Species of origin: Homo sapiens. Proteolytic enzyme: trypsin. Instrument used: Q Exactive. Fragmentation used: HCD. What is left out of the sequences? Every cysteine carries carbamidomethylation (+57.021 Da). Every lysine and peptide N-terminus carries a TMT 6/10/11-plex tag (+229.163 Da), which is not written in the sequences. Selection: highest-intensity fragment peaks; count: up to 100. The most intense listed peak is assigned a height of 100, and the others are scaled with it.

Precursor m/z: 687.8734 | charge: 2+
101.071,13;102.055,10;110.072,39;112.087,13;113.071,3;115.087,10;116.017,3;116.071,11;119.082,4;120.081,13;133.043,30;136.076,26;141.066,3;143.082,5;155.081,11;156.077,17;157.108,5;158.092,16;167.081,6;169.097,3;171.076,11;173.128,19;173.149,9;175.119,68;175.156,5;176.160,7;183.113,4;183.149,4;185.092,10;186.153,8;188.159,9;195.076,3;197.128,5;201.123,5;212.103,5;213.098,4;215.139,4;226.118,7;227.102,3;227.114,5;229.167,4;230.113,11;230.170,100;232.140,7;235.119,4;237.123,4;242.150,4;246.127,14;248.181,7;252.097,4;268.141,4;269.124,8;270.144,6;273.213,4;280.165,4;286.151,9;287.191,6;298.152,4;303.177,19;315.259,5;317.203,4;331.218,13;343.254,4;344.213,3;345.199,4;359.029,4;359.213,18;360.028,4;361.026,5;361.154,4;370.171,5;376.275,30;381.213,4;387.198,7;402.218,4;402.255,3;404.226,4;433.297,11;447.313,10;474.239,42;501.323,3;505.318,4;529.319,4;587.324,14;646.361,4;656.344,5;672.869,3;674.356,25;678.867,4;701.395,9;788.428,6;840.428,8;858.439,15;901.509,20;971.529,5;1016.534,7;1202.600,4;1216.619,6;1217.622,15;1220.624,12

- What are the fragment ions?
  y1 at 175.119 | y2 at 303.177 | y3 at 404.226 | y6 at 701.395 | y7 at 788.428 | y8 at 901.509 | y9 at 1016.534 | b1 at 359.213 | b2 at 474.239 | b3 at 587.324 | b4 at 674.356 | b6 at 858.439 | b7 at 971.529 | y1-H2O at 157.108 | y1-NH3 at 158.092 | y2-NH3 at 286.151 | y3-NH3 at 387.198 | b4-H2O at 656.344 | b6-H2O at 840.428 | a1 at 331.218 | a4 at 646.361 | precursor-H2O^2 at 678.867 | immonium Q at 101.071 | immonium E at 102.055 | immonium R-NH3 at 112.087 | cleaved tag at 230.170

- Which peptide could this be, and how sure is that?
  EDLSPSITQR
Estimated confidence: 99%